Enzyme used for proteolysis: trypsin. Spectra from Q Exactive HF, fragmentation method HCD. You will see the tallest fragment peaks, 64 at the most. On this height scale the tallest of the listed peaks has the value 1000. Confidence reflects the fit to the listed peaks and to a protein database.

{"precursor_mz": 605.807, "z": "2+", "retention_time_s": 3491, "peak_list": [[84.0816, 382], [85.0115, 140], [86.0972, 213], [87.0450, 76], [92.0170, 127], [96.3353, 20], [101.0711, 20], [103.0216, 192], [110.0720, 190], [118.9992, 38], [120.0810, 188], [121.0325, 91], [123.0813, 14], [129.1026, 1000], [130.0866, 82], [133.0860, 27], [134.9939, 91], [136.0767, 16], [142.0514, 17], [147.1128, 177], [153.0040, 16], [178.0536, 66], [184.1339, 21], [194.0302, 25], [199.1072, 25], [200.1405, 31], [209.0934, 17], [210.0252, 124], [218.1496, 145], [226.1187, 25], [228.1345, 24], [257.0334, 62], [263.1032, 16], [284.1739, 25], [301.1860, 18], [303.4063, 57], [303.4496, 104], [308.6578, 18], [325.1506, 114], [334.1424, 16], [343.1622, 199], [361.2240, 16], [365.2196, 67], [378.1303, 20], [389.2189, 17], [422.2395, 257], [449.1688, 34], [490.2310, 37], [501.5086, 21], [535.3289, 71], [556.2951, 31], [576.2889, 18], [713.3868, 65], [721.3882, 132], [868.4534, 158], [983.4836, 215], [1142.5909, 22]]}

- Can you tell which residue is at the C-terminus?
  K = lysine.

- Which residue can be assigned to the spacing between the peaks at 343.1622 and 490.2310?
  The observed gap, 147.0688, agrees with the residue mass of phenylalanine (F), 147.0684.

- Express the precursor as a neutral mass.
  The neutral mass is 1209.599 Da, from (m/z − 1.00728) × 2.

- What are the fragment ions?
  147.1128	y1 +K
218.1496	y2 +A
365.2196	y3 +F
422.2395	y4 +G
535.3289	y5 +I
721.3882	y7 +DA
868.4534	y8 +F
983.4836	y9 +D
556.2951	y10^2+ +K
228.1345	b2 +(ac)-GK
343.1622	b3 +D
490.2310	b4 +F
129.1026	y1-18
130.0866	y1-17
325.1506	b3-18
200.1405	a2
334.1424	internal FDA
378.1303	internal DFD
389.2189	internal AIGF
449.1688	internal DFDA
84.0816	K-17 immonium
86.0972	L/I immonium
120.0810	F immonium

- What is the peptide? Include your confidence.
  (ac)-GKDFDAIGFAK [0.99]

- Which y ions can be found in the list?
  y1, y2, y3, y4, y5, y7, y8, y9 and y10.